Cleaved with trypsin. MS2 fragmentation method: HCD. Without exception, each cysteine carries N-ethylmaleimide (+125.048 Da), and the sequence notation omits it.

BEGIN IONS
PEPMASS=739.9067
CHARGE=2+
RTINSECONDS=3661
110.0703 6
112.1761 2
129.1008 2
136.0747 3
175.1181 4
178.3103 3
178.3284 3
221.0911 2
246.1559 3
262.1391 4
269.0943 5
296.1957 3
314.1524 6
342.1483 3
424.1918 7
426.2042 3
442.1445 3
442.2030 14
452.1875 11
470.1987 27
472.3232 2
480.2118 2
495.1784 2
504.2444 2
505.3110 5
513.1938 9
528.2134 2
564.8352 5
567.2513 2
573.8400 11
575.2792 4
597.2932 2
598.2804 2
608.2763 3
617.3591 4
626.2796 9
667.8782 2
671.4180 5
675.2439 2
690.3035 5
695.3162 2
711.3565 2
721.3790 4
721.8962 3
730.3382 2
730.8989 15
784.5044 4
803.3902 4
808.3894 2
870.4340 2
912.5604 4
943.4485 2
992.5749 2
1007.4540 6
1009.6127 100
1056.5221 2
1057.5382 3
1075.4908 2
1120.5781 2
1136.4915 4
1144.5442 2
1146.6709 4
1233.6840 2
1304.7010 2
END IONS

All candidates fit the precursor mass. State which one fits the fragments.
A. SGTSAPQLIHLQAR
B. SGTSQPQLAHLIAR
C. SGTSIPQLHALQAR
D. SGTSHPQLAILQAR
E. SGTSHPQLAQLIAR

E.

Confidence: 99%
Fragment matches: 110.0703 -> imm(H) | 175.1181 -> y1+ | 246.1559 -> y2+ | 442.2030 -> a5+ | 452.1875 -> b5-H2O+ | 470.1987 -> b5+ | 472.3232 -> y4+ | 504.2444 -> b10++ | 505.3110 -> y9++ | 567.2513 -> b6+ | 573.8400 -> y10++ | 617.3591 -> y11++ | 667.8782 -> y12++ | 671.4180 -> y6+ | 695.3162 -> b7+ | 730.8989 -> p-H2O++ | 784.5044 -> y7+ | 808.3894 -> b8+ | 912.5604 -> y8+ | 1009.6127 -> y9+ | 1120.5781 -> b11+ | 1146.6709 -> y10+ | 1304.7010 -> b13+